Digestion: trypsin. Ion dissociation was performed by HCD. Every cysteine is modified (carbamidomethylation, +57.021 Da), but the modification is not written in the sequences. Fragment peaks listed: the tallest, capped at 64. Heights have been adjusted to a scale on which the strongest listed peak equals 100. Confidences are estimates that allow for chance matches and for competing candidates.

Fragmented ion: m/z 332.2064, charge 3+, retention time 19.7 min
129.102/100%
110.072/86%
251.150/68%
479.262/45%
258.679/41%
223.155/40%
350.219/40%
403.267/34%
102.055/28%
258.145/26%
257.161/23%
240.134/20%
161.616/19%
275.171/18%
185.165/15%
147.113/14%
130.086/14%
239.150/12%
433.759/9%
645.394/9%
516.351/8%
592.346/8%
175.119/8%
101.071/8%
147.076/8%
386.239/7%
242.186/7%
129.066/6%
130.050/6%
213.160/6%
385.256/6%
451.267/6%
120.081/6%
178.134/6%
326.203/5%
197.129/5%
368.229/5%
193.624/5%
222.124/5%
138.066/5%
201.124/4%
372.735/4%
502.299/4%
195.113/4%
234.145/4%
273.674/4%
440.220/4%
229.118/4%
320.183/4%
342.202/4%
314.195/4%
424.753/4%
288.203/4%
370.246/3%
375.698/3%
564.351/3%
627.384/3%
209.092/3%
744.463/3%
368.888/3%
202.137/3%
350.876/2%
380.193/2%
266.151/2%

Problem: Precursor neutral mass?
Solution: 993.597 Da; that is (m/z − 1.00728) times 3.

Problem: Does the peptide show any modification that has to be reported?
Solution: The answer is no.

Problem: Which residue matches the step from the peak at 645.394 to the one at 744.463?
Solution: It works out to 99.069, which fits valine (V) (residue mass 99.068).

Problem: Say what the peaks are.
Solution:
147.113  y1
275.171  y2
403.267  y3
202.137  y3²⁺
516.351  y4
258.679  y4²⁺
645.394  y5
744.463  y6
372.735  y6²⁺
251.150  b2
350.219  b3
479.262  b4
240.134  b4²⁺
592.346  b5
424.753  b7²⁺
129.102  y1-H2O
130.086  y1-NH3
257.161  y2-H2O
258.145  y2-NH3
385.256  y3-H2O
386.239  y3-NH3
193.624  y3-NH3²⁺
627.384  y5-H2O
314.195  y5-H2O²⁺
223.155  a2
451.267  a4
564.351  a5
326.203  prec-H2O³⁺
185.165  int. LV-CO
201.124  int. VE-CO
213.160  int. LV
229.118  int. VE
242.186  int. IK
342.202  int. LVE
370.246  int. IKQ
101.071  imm(Q)
102.055  imm(E)
110.072  imm(H)

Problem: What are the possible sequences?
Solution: HLVEIKQK
Assignment confidence: 99%